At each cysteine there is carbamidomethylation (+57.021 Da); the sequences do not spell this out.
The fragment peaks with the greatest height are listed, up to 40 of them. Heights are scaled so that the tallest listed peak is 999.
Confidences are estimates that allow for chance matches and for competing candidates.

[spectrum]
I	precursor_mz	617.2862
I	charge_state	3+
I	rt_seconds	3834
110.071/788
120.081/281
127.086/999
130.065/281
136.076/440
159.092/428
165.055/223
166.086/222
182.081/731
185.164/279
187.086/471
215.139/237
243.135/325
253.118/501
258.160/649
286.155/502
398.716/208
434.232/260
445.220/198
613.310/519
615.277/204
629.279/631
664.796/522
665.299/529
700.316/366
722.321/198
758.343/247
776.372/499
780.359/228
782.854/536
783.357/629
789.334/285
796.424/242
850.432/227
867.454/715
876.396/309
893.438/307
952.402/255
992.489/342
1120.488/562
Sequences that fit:
  VWTNCYHLYPAHAAF - 90%
Molecular formula: C88H116N22O21S
Calculated monoisotopic mass: 1848.8406 Da
Precursor mass error: -2.1 ppm
Cleavages seen: 5 of 14
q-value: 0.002
Specificity: one end was not made by the enzyme
Stretches of unproven order: V1-W2, T3-L8, P10-A11, H12-A14
Peak labels:
110.071  imm H
120.081  imm F
136.076  imm Y
159.092  imm W
166.086  y1
258.160  a2
286.155  b2
445.220  y4
613.310  y6
776.372  y7
782.854  y13++
783.357  y13++ iso1

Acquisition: The digest was prepared with trypsin. Instrument: LTQ Orbitrap; fragmentation: HCD.